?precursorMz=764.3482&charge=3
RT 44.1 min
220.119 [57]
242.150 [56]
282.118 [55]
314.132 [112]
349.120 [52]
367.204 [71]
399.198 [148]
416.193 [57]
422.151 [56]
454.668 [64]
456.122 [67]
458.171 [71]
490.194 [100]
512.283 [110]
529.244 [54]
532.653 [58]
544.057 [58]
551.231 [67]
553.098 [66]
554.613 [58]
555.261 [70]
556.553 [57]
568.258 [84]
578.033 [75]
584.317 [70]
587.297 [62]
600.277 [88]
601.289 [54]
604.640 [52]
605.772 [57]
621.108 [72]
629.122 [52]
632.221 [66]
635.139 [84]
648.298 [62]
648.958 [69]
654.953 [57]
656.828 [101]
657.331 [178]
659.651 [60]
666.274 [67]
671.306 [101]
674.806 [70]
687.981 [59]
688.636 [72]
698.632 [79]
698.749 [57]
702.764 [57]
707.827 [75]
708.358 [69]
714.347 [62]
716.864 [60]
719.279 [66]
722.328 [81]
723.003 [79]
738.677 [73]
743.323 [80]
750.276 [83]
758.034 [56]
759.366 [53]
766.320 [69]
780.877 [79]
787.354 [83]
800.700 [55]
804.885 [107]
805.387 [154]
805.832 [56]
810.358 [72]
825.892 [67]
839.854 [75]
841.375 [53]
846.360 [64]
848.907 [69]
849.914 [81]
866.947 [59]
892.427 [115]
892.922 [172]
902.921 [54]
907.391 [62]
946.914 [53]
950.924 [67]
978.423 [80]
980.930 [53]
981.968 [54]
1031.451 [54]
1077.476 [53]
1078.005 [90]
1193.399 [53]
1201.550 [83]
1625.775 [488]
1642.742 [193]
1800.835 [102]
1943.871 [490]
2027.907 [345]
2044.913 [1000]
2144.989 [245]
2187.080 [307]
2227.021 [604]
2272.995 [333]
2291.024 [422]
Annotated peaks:
| m/z | ion |
|---|---|
| 399.198 | y3+ |
| 512.283 | y4+ |
| 600.277 | y10++ |
| 656.828 | y11++ |
| 714.347 | y12++ |
| 1625.775 | y14+ |
| 848.907 | y15++ |
| 892.427 | y16++ |
| 1943.871 | y17+ |
| 2044.913 | y18+ |
| 839.854 | b15++ |
| 946.914 | b17++ |
| 804.885 | y14-NH3++ |
| 2027.907 | y18-NH3+ |
| 846.360 | b8-H2O+ |
| 2291.024 | p+ |
| 314.132 | PTD internal |
| 805.387 | y14-NH3++ iso1 |
| 892.922 | y16++ iso1 |
Possible peptides:
#1 M[Oxidation]VTC[Carbamidomethyl]SAPTDIHNGFMTIHDK	almost certain, 99%
Modifications: oxidation on M1 and carbamidomethylation on C4
Monoisotopic mass: 2290.0181 Da
Mass error: +2.1 ppm
Matched intensity: 38%
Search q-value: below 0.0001

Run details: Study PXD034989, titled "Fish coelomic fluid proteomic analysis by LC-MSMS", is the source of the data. Proteins were subjected to digestion with trypsin. These spectra were measured on timsTOF Pro.